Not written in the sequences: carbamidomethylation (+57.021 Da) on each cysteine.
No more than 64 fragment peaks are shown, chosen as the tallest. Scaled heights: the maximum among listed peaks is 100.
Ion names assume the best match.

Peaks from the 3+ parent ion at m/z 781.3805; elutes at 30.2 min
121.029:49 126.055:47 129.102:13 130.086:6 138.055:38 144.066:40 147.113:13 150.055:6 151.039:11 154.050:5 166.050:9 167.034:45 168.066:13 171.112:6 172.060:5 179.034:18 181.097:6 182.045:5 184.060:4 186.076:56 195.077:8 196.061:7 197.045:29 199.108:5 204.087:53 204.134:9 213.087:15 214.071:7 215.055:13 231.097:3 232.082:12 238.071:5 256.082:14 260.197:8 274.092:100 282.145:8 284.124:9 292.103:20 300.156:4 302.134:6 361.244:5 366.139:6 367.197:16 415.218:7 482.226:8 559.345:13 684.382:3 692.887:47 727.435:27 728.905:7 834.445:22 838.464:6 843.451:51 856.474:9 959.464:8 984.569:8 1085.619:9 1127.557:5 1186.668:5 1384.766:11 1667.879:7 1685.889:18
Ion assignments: y1-H2O = 129.102, y1-NH3 = 130.086, HexNAc fragment = 138.055, HexNAc fragment = 144.066, y1 = 147.113, HexNAc-2H2O = 168.066, int. PT-CO = 171.112, int. PT-H2O = 181.097, HexNAc-H2O = 186.076, int. PT = 199.108, HexNAc = 204.087, b2-H2O = 213.087, b2 = 231.097, y2 = 260.197, NeuAc-H2O = 274.092, int. PTT-H2O = 282.145, b3-H2O = 284.124, NeuAc = 292.103, int. PTT = 300.156, b3 = 302.134, y3 = 361.244, HexHexNAc = 366.139, int. PAPT = 367.197, b5-H2O = 482.226, y5 = 559.345, y13++ = 692.887, y7 = 727.435, y8-H2O = 838.464, Y0++ = 843.451, y8 = 856.474, b9 = 959.464, y9 = 984.569, y10 = 1085.619, b11 = 1127.557, y11 = 1186.668, y13 = 1384.766, Y0 = 1685.889
Proposed peptide: ETAPTTTKEPAPTTLK + O-linked sugar of composition HexNAc1Hex1NeuAc1 (+656.228 Da) (site open)
Estimated confidence: 0.90
Measured neutral mass: 2341.120 Da

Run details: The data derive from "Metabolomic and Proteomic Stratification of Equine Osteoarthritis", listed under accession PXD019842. Species of origin: Equus caballus. Peptides were produced with trypsin as the protease. Instrument used: Q Exactive.